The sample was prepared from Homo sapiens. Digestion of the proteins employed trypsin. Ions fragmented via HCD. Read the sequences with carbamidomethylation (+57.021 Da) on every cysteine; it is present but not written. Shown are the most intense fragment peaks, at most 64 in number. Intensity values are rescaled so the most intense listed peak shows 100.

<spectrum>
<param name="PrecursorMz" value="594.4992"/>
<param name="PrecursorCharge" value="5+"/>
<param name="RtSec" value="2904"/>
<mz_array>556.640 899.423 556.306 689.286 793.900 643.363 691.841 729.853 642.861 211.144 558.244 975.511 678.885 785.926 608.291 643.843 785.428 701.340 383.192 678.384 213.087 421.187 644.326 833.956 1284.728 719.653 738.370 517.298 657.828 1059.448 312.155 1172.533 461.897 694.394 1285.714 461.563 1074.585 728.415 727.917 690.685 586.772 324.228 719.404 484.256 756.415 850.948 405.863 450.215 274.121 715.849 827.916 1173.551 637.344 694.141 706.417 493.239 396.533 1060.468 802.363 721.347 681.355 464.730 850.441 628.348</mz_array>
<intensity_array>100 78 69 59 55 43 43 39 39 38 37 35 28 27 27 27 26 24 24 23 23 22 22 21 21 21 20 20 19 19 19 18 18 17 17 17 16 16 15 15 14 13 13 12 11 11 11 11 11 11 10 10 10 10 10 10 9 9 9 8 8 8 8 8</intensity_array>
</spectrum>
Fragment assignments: {"899.423": "y7", "689.286": "y5", "793.900": "b14++", "691.841": "y11++", "729.853": "b13++", "558.244": "y4", "608.291": "b10++", "701.340": "b12++", "421.187": "y3", "657.828": "b11++", "1059.448": "y8", "1172.533": "y9", "461.897": "y11+++ 13C", "694.394": "int. PILCPI", "461.563": "y11+++", "690.685": "b18+++", "586.772": "y9++", "324.228": "int. PIL", "484.256": "int. PILC", "405.863": "b10+++", "450.215": "y7++", "827.916": "y14++", "637.344": "b17+++", "802.363": "y6", "721.347": "b13-NH3++", "464.730": "b8++"}
Best candidate: (carb)-SSFRRGGHTWVSGKPILCPIMHCNK
Conf.: confident, 99%
PTMs: carbamylation on the N-terminus
Molecular formula: C128H202N42O34S3
Bonds covered: 13 of 24
Measured neutral mass: 2967.460 Da
Residues the ladder does not order: S1-H8, T9-W10, P15-I16, C23-K25
Likely co-fragmented peptide: IPDVAPIVSDQKPSVSK/3 at m/z 594.00, with b2 211.144, y5 517.298, b7 706.417, y9 975.511, y10 1074.585